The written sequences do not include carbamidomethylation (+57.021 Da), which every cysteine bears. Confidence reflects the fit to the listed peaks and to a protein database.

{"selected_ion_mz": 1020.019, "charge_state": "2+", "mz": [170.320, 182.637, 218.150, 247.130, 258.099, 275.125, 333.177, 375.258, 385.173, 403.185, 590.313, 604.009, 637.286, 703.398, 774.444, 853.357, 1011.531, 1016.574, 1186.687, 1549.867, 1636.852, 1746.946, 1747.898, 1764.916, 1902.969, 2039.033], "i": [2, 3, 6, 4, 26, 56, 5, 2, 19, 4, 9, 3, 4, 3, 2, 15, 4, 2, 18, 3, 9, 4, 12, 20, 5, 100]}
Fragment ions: [(2039.03, "precursor"), (275.13, "b2"), (1764.92, "y17"), (385.17, "b3-H2O"), (1186.69, "y12"), (853.36, "b7"), (1747.90, "y17-NH3"), (1636.85, "y16"), (590.31, "y6"), (218.15, "y2"), (333.18, "y3"), (403.19, "b3"), (637.29, "b5"), (247.13, "a2"), (703.40, "y7"), (1016.57, "y10"), (774.44, "y8")]
Possible identities:
- HHQAYTDGLNKALGSLDAK: 0.99
Modifications: none; Calculated monoisotopic mass: 2038.0232 Da; Explained intensity: 85%; Backbone bonds with an ion: 10 of 18; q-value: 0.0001; From protein: Superoxide dismutase (sodA, A0A060HP82); Protein's organism: Nitrososphaera viennensis; Neutral mass: 2038.023 Da; Order not fixed by the main ion series: A4-Y5, T6-D7, G8-L9, N10-K11, G14-L16, A18-K19

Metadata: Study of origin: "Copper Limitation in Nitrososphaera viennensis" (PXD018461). The sample was obtained from Nitrososphaera viennensis EN76. The sample: strain: EN76; material: cells; treatment: copper limitation (TETA chelator); time: 13 days; extract: TRIzol protein extract. Digestion of the proteins employed trypsin. Recorded on Q Exactive Plus. The software merged each recognised isotope cluster into one peak at charge 1.